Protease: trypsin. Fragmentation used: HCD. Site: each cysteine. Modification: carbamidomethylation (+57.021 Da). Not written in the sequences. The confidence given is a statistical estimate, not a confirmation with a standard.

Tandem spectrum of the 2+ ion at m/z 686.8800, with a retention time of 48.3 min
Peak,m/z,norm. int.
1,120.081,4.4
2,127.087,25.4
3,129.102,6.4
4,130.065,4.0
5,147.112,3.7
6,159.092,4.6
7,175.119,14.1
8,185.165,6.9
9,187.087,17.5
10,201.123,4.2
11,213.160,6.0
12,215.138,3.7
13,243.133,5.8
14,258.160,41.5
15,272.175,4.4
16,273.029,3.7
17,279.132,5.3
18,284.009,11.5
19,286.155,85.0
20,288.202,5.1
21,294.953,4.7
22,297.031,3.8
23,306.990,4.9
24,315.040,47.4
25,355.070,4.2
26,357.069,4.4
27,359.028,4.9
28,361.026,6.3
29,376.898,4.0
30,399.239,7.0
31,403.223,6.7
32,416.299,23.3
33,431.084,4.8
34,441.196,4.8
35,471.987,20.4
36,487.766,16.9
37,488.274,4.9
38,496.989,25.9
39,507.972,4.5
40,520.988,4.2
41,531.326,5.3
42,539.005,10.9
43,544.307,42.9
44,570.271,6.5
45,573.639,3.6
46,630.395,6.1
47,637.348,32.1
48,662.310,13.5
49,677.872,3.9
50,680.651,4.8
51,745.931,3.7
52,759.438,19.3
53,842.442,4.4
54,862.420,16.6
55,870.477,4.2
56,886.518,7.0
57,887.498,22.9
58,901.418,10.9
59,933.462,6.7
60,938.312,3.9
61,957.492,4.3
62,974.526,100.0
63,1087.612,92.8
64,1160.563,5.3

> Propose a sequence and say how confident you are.
VWLSQEVDKLR
Certainty: 0.99

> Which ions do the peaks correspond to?
mz,ion
159.092,imm. W
175.119,y1
201.123,internal LS
258.160,a2
286.155,b2
288.202,y2
399.239,b3
416.299,y3
487.766,y8^2+
531.326,y4
544.307,y9^2+
630.395,y5
637.348,y10^2+
677.872,p-18^2+
759.438,y6
842.442,b7
870.477,y7-17
887.498,y7
957.492,y8-17
974.526,y8
1087.612,y9